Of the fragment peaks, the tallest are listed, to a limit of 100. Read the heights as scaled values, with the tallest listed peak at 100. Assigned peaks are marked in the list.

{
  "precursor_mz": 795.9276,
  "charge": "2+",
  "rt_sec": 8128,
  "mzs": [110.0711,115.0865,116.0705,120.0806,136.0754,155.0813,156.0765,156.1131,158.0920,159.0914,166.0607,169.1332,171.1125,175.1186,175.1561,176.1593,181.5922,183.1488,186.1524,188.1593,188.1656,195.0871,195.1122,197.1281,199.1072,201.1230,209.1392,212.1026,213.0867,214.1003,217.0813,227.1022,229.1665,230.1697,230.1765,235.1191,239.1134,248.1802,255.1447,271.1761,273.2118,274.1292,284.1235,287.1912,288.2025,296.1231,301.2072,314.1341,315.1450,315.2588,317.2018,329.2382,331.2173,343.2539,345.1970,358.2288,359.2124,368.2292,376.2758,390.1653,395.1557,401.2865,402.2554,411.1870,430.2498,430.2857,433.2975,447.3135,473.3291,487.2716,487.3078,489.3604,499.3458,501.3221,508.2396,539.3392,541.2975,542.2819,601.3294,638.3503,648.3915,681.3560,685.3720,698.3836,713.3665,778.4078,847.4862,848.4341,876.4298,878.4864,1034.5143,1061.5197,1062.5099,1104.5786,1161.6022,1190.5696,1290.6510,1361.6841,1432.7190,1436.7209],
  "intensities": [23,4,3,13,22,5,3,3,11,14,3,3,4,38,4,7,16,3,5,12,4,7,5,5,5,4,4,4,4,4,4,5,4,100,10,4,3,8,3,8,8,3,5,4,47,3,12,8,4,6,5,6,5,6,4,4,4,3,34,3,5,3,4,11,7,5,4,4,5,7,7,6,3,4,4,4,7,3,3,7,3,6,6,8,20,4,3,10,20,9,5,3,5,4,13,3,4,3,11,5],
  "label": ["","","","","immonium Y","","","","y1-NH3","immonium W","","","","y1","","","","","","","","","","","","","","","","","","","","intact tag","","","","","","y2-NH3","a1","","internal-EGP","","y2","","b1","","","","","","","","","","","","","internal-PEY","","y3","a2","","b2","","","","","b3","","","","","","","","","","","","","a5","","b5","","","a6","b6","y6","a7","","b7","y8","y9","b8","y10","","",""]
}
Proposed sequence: [+229.1629]-AEGPEYWQLLR (0.99)
Error: +0.1 ppm
Matched intensity: 48%
Measured neutral mass: 1589.841 Da
Residues whose order the peaks leave open: P4-E5

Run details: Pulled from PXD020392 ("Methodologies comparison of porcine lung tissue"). Species of origin: Sus scrofa domesticus. The sample: material: lung tissue; tmt mix: control and hydrogen sulfide inhalation lung samples; fraction: fraction 4. Peptides were generated by digestion with trypsin. The fragmentation method was HCD, and the measurements were made on Orbitrap Fusion Lumos.